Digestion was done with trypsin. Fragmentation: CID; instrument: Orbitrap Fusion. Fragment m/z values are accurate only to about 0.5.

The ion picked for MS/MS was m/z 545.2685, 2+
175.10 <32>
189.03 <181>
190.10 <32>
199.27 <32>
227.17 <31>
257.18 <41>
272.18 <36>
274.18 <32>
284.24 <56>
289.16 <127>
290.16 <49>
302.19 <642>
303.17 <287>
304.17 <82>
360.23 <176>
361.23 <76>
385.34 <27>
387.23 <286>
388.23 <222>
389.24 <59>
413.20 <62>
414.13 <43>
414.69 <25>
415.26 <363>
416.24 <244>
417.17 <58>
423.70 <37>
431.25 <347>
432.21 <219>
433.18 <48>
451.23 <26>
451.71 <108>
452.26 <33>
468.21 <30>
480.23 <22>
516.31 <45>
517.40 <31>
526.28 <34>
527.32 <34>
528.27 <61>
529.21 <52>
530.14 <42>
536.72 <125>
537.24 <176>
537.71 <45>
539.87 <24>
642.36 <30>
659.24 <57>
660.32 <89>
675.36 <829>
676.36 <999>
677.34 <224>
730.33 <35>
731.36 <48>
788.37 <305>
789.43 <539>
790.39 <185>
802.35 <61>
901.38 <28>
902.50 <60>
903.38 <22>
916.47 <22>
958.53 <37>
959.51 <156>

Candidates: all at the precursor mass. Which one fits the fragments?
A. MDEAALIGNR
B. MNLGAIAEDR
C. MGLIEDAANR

C = MGLIEDAANR.

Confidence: 0.99
Annotation:
- 675.36: y6
- 302.19: b3
- 415.26: b4
- 431.25: y4
- 788.37: y7
- 387.23: a4
- 189.03: b2
- 360.23: y3
- 537.24: p-NH3++
- 289.16: y2
- 451.71: y8++
- 413.20: y4-H2O
- 528.27: y5-H2O
- 659.24: b6
- 284.24: b3-H2O
- 516.31: a5
- 958.53: y9
- 272.18: y2-NH3
- 730.33: b7
- 526.28: b5-H2O
- 274.18: a3
- 175.10: y1